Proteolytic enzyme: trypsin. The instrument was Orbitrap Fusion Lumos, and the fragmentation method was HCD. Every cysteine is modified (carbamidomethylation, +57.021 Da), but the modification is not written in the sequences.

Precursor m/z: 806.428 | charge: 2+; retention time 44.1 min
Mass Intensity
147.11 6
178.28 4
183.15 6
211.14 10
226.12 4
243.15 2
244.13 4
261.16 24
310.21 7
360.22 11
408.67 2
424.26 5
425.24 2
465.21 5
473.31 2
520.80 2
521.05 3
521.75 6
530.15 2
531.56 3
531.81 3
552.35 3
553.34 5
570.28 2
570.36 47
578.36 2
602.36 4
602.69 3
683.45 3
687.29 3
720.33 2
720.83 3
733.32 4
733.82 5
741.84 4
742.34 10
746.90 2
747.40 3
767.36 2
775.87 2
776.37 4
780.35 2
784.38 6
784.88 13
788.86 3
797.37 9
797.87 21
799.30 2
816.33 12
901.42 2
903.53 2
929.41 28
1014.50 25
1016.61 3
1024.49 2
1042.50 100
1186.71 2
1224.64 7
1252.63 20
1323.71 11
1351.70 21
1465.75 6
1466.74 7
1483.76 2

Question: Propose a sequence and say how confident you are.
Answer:
1) [Acetyl]-GNRGMEELIPLVNK	0.99

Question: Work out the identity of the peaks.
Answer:
y_1: 147.11
y_2: 261.16
y_3: 360.22
y_4: 473.31
y_5: 570.36
y_6: 683.45
b_6: 687.29
b_7: 816.33
b_7++: 408.67
b_8: 929.41
b_8++: 465.21
b_9: 1042.50
b_9++: 521.75
b_10++: 570.28
b_11: 1252.63
b_12: 1351.70
b_13: 1465.75
y_2-H2O: 243.15
y_2-NH3: 244.13
y_5-NH3: 553.34
b_7-NH3: 799.30
b_9-H2O: 1024.49
a_8: 901.42
a_9: 1014.50
a_11: 1224.64
a_12: 1323.71
int(IP-CO): 183.15
int(IP): 211.14
int(PLV): 310.21
int(PLVN): 424.26
b_13 isotope: 1466.74

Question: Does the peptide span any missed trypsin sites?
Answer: After R3; 1 in total.

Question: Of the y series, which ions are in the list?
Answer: y1, y2, y3, y4, y5 and y6.